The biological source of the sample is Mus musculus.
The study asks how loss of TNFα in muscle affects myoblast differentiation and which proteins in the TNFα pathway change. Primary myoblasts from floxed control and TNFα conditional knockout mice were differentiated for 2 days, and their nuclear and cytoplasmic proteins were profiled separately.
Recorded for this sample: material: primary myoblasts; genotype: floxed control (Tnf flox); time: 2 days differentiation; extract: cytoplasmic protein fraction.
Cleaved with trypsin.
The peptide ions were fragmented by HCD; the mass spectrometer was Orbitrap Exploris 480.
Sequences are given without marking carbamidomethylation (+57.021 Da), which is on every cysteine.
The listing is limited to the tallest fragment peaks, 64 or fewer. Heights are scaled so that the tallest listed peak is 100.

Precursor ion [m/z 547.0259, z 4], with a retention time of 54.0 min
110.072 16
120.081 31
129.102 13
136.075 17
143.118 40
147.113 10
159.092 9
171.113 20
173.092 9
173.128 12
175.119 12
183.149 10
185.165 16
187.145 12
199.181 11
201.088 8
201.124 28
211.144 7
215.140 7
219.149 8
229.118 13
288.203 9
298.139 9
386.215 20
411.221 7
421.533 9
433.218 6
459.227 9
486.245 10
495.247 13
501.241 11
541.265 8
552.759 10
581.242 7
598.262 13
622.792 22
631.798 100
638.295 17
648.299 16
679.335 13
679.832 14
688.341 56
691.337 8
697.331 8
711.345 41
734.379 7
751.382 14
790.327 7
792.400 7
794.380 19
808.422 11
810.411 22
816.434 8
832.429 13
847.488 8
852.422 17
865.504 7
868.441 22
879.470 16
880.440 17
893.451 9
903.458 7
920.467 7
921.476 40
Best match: LPAEWNVLGTDHTLHDGGPR (confidence 0.99)
Modified residues: none
Molecular formula: C96H145N29O30
Calculated monoisotopic mass: 2184.0712 Da
Bonds covered: 14 of 19
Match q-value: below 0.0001
Species: Mus musculus
Observed mass: 2184.074 Da
Peak annotations:
ion	m/z
y1+	175.119
y4+	386.215
y5+	501.241
y6+	638.295
y7+	751.382
y8+	852.422
y9++	495.247
y10++	552.759
y12++	631.798
y12+++	421.533
y13++	688.341
y13+++	459.227
y19+++	691.337
b2+	211.144
b4+	411.221
b6+	711.345
b7+	810.411
y9-H2O++	486.245
y12-H2O++	622.792
y13-H2O++	679.335
y13-NH3++	679.832
b7-H2O+	792.400
a2+	183.149
int LG-CO	143.118
int LG	171.113
int AE-CO	173.092
int TL-CO	187.145
int AE	201.088
int TL	215.140
int PAE	298.139
int PAEWN	598.262
int PAEWNV	697.331
Imm-H	110.072
Imm-W	159.092